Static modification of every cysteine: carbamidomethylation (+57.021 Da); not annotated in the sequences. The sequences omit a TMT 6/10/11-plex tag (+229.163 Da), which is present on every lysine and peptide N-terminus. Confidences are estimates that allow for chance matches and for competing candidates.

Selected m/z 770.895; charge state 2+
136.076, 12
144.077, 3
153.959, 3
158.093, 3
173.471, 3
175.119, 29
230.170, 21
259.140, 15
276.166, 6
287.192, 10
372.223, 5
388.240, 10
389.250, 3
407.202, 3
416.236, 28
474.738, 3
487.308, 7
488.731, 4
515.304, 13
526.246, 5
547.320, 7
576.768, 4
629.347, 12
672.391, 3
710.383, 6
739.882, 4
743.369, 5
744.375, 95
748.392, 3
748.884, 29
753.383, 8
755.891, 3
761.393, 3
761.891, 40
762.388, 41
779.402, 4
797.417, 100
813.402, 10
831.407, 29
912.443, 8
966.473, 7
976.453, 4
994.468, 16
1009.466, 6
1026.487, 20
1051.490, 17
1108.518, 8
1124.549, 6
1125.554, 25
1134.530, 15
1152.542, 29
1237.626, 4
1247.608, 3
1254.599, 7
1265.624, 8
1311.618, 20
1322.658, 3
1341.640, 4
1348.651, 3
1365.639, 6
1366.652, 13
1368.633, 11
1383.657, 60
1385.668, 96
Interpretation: GEVNDSYGTITR
Probability: 99%
Formula: C62[13C]4H106N17[15N]O24
Matched intensity: 70%
Protein's organism: Chlamydomonas reinhardtii
Interpreted peaks:
136.076, 12 (Imm-Y)
144.077, 3 (?)
153.959, 3 (?)
158.093, 3 (y1-NH3)
173.471, 3 (?)
175.119, 29 (y1)
230.170, 21 (whole tag)
259.140, 15 (y2-NH3)
276.166, 6 (y2)
287.192, 10 (b1)
372.223, 5 (y3-NH3)
388.240, 10 (a2)
389.250, 3 (y3)
407.202, 3 (?)
416.236, 28 (b2)
474.738, 3 (?)
487.308, 7 (a3)
488.731, 4 (?)
515.304, 13 (b3)
526.246, 5 (?)
547.320, 7 (y5)
576.768, 4 (?)
629.347, 12 (b4)
672.391, 3 (?)
710.383, 6 (y6)
739.882, 4 (?)
743.369, 5 (?)
744.375, 95 (b5)
748.392, 3 (?)
748.884, 29 (?)
753.383, 8 (?)
755.891, 3 (?)
761.393, 3 (?)
761.891, 40 (p-H2O++)
762.388, 41 (p-NH3++)
779.402, 4 (y7-H2O)
797.417, 100 (y7)
813.402, 10 (b6-H2O)
831.407, 29 (b6)
912.443, 8 (y8)
966.473, 7 (a7)
976.453, 4 (b7-H2O)
994.468, 16 (b7)
1009.466, 6 (y9-NH3)
1026.487, 20 (y9)
1051.490, 17 (b8)
1108.518, 8 (y10-NH3)
1124.549, 6 (a9)
1125.554, 25 (y10)
1134.530, 15 (b9-H2O)
1152.542, 29 (b9)
1237.626, 4 (a10)
1247.608, 3 (b10-H2O)
1254.599, 7 (y11)
1265.624, 8 (b10)
1311.618, 20 (?)
1322.658, 3 (?)
1341.640, 4 (?)
1348.651, 3 (b11-H2O)
1365.639, 6 (?)
1366.652, 13 (?)
1368.633, 11 (?)
1383.657, 60 (?)
1385.668, 96 (?)

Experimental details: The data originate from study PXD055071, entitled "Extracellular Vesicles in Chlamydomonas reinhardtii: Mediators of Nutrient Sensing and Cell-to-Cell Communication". Taxon: Chlamydomonas reinhardtii. Sample conditions: material: extracellular vesicles from culture medium. For digestion, trypsin was used. MS2 spectra: HCD, acquired on Orbitrap Fusion.